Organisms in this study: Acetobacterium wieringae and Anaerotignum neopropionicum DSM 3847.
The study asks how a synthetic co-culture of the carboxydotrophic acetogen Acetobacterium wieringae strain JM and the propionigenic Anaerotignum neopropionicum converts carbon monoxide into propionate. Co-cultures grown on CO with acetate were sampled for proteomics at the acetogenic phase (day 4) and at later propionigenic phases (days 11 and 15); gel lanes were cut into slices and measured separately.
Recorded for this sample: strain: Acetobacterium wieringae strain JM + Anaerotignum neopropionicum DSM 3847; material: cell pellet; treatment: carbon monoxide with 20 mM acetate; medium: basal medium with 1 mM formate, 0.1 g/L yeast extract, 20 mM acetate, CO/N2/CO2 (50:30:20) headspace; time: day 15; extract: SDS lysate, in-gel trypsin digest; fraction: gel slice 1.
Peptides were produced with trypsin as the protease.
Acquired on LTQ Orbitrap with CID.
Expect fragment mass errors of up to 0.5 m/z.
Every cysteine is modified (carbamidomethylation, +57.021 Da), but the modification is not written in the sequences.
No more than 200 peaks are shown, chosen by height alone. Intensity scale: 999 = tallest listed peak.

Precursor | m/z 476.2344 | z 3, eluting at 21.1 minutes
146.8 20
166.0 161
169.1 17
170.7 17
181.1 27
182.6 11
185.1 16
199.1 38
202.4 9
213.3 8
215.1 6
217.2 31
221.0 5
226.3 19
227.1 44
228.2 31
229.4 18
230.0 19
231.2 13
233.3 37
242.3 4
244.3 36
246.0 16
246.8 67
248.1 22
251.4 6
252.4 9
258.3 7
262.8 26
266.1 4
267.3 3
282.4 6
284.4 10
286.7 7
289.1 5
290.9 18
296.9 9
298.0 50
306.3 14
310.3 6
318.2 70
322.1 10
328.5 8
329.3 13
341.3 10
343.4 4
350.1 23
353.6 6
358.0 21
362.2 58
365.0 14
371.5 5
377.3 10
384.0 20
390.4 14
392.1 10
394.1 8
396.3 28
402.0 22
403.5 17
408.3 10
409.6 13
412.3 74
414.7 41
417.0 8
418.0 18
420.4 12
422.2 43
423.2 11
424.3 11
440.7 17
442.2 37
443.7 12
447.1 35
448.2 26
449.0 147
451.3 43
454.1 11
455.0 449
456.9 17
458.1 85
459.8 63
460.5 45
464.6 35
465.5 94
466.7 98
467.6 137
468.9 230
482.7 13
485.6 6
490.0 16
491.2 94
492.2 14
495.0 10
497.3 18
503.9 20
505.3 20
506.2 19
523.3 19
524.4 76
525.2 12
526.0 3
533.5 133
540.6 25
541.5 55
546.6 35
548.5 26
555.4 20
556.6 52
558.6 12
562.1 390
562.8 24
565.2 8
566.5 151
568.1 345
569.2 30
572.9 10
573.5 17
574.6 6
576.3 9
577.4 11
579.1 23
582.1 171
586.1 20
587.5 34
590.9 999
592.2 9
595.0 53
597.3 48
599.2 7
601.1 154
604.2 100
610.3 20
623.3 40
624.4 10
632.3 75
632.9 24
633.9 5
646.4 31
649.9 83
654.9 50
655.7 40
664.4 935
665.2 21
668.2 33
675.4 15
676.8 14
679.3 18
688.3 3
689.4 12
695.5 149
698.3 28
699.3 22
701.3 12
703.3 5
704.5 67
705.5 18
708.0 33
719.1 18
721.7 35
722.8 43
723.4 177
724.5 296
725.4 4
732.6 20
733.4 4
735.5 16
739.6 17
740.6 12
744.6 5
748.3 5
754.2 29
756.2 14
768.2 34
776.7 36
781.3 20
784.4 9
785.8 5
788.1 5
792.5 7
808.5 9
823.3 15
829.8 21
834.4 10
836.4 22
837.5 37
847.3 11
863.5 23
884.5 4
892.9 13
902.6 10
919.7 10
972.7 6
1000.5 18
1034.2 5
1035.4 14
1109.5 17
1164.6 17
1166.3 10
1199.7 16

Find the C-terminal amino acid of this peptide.
K (lysine).

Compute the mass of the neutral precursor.
Take the m/z, subtract 1.00728, multiply what remains by 3, and you get 1425.681 Da.

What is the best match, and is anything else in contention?
VM[Oxidation]DELKETFGNK
Match confidence: 0.99

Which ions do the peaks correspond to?
y_3: 318.2
b_3: 362.2
y_7++: 412.3
y_4: 465.5
y_8++: 468.9
b_4: 491.2
b_4 M+1: 492.2
y_9++: 533.5
y_5: 566.5
y_10-H2O++: 582.1
y_10++: 590.9
b_5: 604.2
y_11++: 664.4
y_6: 695.5
b_6: 732.6
b_6 M+1: 733.4

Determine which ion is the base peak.
m/z 590.9 is due to y_10++, that is, the last 10 residues (DELKETFGNK), charge 2+.

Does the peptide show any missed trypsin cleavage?
Uncut after K6; total 1.

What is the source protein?
Elongation factor G (fusA_1, A0A1F2PGU8, Acetobacterium wieringae), residues 146 to 157; it is shared, with other genes numbering 1.